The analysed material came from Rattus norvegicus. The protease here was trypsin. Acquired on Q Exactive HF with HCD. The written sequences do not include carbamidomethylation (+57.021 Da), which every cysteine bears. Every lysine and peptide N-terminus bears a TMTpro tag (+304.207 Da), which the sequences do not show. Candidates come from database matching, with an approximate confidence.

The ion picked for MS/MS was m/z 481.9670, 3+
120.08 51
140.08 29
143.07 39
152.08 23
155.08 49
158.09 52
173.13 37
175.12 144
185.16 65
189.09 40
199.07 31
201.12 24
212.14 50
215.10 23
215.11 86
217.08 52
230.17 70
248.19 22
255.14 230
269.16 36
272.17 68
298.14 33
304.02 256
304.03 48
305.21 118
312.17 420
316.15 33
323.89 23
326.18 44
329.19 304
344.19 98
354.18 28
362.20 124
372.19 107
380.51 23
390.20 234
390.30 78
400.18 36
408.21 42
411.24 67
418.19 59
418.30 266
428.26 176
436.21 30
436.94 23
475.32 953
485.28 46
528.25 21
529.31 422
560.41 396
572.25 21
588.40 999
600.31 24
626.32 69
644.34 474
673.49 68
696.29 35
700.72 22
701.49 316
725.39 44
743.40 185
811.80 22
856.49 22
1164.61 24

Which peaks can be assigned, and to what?
b3	588.40
b2	475.32
y6	644.34
y5	529.31
y3-17	312.17
a3	560.41
b4	701.49
y3	329.19
b1	418.30
y2-17	255.14
y7	743.40
y4	428.26
y1	175.12
whole tag	305.21
a1	390.30
y6-18	626.32
y2	272.17
a4	673.49
y4-17	411.24
int DT	217.08
y1-17	158.09
int GP	155.08
y7-18	725.39
int DT-28	189.09
int TV-28	173.13
int VDT-18	298.14
int VDT	316.15
int DT-18	199.07
int TV	201.12
int VD	215.10
y8	856.49

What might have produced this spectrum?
{"LGLLVDTVGPR": "99%"}

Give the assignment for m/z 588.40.
The ion at m/z 588.40 is b3, corresponding to the first 3 residues (LGL), charge 1+.